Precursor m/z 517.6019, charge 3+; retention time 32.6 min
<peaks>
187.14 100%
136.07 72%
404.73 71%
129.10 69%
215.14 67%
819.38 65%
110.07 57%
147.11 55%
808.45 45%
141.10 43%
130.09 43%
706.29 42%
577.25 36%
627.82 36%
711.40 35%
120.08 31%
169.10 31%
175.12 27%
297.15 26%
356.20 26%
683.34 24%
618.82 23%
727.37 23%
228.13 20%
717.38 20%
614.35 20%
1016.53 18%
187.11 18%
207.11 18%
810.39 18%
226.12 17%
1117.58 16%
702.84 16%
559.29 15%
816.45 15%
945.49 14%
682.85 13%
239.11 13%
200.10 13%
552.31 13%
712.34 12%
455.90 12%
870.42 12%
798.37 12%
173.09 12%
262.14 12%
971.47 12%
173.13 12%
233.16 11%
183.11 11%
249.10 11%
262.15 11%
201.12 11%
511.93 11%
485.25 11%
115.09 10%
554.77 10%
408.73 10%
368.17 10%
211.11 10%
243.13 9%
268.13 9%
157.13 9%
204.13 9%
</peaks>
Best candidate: PAQHTAEVGRELDK
Assignment confidence: secure
Lower-ranked matches: none
Precursor mass error: -0.6 ppm
Backbone bonds with an ion: 10 of 13
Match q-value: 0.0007
Protein: Plectin b (LOC115567390, A0A671WSJ2)
Residues: 483-496
Protein's organism: Sparus aurata
Precursor neutral mass: 1549.784 Da
Residues the ladder does not order: G9-L12
Peaks accounted for: 110.07 = imm(H); 129.10 = y1-H2O; 130.09 = y1-NH3; 141.10 = a2; 147.11 = y1; 169.10 = b2; 262.14 = y2; 268.13 = b5(2+); 297.15 = b3; 368.17 = b7(2+); 408.73 = y7(2+); 485.25 = y13(3+); 559.29 = y10(2+); 618.82 = y11-H2O(2+); 627.82 = y11(2+); 682.85 = y12-H2O(2+); 683.34 = y12-NH3(2+); 702.84 = b13(2+); 717.38 = y6; 727.37 = y13(2+); 816.45 = y7; 945.49 = y8; 1016.53 = y9; 1117.58 = y10

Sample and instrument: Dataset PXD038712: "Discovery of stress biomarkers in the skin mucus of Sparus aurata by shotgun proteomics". In terms of species, the sample is from Sparus aurata. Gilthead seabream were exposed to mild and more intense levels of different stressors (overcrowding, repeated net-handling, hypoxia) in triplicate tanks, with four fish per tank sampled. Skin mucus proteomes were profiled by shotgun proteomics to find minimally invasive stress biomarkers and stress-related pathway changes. Enzyme: trypsin. Instrument used: Q Exactive.